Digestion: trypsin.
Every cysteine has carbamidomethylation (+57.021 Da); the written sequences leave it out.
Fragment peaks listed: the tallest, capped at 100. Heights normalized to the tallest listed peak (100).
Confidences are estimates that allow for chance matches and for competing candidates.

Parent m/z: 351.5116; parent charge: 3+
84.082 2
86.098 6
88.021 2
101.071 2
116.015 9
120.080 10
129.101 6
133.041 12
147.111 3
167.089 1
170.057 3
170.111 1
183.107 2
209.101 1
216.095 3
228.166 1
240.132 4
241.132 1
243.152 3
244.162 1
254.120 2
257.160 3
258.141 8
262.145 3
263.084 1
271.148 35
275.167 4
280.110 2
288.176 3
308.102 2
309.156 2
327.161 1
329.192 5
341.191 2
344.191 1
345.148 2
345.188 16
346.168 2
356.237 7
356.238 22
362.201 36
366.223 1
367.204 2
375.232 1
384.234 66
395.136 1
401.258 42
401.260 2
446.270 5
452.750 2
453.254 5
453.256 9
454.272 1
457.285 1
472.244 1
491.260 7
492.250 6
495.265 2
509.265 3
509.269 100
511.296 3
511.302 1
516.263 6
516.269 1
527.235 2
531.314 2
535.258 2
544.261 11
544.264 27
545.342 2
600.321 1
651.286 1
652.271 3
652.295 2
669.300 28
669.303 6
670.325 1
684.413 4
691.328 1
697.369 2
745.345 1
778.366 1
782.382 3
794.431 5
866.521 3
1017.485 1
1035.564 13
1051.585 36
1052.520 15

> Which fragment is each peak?
147.11	y_1
275.17	y_2
362.20	y_3
509.27	y_4
669.30	y_5
782.38	y_6
271.15	b_2
384.23	b_3
544.26	b_4
691.33	b_5
346.17	b_5^2
778.37	b_6
129.10	y_1-H2O
257.16	y_2-H2O
258.14	y_2-NH3
344.19	y_3-H2O
491.26	y_4-H2O
492.25	y_4-NH3
651.29	y_5-H2O
652.27	y_5-NH3
254.12	b_2-NH3
366.22	b_3-H2O
367.20	b_3-NH3
527.24	b_4-NH3
243.15	a_2
356.24	a_3
516.27	a_4
1052.52	p
216.10	int. SQ
280.11	int. CF-CO
308.10	int. CF
395.14	int. CFS
86.10	immonium L/I
101.07	immonium Q
120.08	immonium F
133.04	immonium C(cam)

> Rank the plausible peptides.
1. RNICFSQK (confidence 0.99)

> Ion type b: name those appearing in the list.
b2, b3, b4, b5 and b6.

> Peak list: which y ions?
y1, y2, y3, y4, y5 and y6.

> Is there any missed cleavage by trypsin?
Missed after R1; count 1.